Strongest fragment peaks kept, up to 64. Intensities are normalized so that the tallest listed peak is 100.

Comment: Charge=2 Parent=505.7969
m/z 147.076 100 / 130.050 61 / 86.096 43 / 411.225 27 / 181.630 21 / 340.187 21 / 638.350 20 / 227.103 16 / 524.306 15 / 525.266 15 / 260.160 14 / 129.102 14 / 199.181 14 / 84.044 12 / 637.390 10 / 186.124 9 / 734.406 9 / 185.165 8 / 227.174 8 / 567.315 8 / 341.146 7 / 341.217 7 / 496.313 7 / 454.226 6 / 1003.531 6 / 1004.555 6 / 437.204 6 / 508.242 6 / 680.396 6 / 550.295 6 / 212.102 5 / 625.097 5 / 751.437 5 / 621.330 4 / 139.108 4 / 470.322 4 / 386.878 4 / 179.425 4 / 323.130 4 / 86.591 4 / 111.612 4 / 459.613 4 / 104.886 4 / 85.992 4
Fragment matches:
147.076,y(1)
260.160,y(2)
227.174,b(2)
341.217,b(3)
567.315,b(5)
680.396,b(6)
751.437,b(7)
130.050,y(1)-NH3
734.406,b(7)-NH3
199.181,a(2)
212.102,internal NP
227.103,internal PE
340.187,internal PEL
341.146,internal NPE
411.225,internal PELA
454.226,internal LNPE
524.306,internal PELAI
84.044,imm E-H2O
86.096,imm L/I
Matches:
* LLNPELAIQ [0.35]
* ILNPEIAIQ [0.30]
* ILNPELAIQ [0.30]

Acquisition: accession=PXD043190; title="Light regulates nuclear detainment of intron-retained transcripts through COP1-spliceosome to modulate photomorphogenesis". Species of origin: Arabidopsis thaliana. Recorded for this sample: genotype: DCS2 overexpression (YFP tag); treatment: immunoprecipitation bait DCS2 (YFP tag). Proteins were proteolysed with trypsin. Instrument: Orbitrap Fusion; fragmentation: HCD.